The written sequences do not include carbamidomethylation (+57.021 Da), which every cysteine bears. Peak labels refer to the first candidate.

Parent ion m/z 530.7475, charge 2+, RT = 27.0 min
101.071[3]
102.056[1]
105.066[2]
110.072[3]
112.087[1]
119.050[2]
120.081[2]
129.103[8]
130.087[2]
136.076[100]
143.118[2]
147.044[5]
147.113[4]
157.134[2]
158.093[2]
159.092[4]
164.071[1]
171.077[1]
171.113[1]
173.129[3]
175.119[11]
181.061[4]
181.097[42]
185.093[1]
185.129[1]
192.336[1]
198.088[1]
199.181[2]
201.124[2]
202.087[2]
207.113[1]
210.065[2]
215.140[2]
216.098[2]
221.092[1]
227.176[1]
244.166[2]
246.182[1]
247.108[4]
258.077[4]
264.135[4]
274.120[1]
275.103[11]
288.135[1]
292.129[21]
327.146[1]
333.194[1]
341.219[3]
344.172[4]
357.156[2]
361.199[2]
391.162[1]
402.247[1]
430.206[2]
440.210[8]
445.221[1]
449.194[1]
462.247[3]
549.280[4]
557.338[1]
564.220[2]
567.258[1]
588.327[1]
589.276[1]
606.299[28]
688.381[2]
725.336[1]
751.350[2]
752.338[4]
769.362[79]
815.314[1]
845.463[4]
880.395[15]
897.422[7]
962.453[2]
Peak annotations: y1 (175.12); y2 (361.20); y3 (462.25); y4 (549.28); y5 (606.30); y6 (769.36); y7 (897.42); b2 (292.13); y1-NH3 (158.09); y2-NH3 (344.17); y3-NH3 (445.22); y5-NH3 (589.28); y6-H2O (751.35); y6-NH3 (752.34); y7-NH3 (880.40); y7-H2O++ (440.21); b2-H2O (274.12); b2-NH3 (275.10); a2 (264.14); YG internal (221.09); TW internal (288.14); Q immonium (101.07); R-NH3 immonium (112.09); Y immonium (136.08); W immonium (159.09)
Best candidate: YQYGSTWR (prob. 99%)
PTMs: none | Formula: C49H65N13O14 | Theoretical neutral mass: 1059.4774 Da | Share of listed intensity explained: 68% | Backbone bonds with an ion: 7 of 7 | Precursor neutral mass: 1059.480 Da | Order not fixed by the main ion series: none

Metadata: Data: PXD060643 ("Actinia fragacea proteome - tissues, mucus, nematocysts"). The sample was prepared from Actinia fragacea. Sample conditions: extract: SDT buffer protein extract, trypsin digest. The proteins were cleaved with trypsin. Fragmentation by HCD; spectra measured on Q Exactive HF.